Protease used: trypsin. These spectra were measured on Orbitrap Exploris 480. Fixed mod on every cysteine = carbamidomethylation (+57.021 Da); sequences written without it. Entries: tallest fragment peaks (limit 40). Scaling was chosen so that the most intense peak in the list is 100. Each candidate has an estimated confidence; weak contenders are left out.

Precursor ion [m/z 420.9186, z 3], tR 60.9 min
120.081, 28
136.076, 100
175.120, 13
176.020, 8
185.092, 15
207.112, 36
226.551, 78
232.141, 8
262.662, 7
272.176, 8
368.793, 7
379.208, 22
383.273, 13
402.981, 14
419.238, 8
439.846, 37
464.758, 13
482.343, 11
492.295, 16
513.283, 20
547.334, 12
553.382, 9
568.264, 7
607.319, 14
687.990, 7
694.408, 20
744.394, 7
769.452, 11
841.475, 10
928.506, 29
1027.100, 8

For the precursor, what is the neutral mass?
That works out to 1259.734 Da: (m/z − 1.00728) × 3.

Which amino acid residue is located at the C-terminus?
Arginine, i.e. R.

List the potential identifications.
- RILVATDIFGR, probability 99%

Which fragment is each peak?
y1+ = 175.120 | y2+ = 232.141 | y3+ = 379.208 | y4+ = 492.295 | y5+ = 607.319 | b3+ = 383.273 | b4+ = 482.343 | b5+ = 553.382 | b7+ = 769.452 | immonium F = 120.081
Likely also present: YAPSFFKFPR/3 at m/z 420.56, with y3+ = 419.238 | y4+ = 547.334 | y6+ = 841.475 | y7+ = 928.506